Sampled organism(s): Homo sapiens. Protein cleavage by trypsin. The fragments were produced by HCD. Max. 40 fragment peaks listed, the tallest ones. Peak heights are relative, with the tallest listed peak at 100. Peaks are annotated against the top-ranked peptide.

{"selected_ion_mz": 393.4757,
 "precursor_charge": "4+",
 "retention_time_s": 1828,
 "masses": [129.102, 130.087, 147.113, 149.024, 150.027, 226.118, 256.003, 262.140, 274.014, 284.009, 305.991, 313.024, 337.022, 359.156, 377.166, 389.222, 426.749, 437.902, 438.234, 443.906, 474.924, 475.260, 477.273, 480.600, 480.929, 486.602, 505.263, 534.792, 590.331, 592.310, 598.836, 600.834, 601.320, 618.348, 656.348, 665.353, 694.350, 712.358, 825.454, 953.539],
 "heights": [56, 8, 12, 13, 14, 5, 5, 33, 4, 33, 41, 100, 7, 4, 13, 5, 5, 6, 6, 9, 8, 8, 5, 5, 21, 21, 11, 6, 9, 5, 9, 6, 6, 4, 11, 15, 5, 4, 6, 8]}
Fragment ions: 147.11 is y1, 262.14 is y2, 377.17 is y3, 505.26 is y4, 618.35 is y5, 600.83 is y10++, 665.35 is y11++, 443.91 is y11+++, 486.60 is y12+++, 426.75 is b7++, 953.54 is b8, 477.27 is b8++, 129.10 is y1-H2O, 130.09 is y1-NH3, 359.16 is y3-H2O, 601.32 is y5-NH3, 592.31 is y10-NH3++, 656.35 is y11-H2O++, 389.22 is p-NH3++++
Top hit: IKEDRPITIKDDK (high, 99%)
Modified residues: none; Elemental formula: C68H119N19O23; Calculated mass: 1569.8726 Da; Precursor mass error: +0.7 ppm; Intensity explained: 43%; Species: Homo sapiens; Neutral mass: 1569.874 Da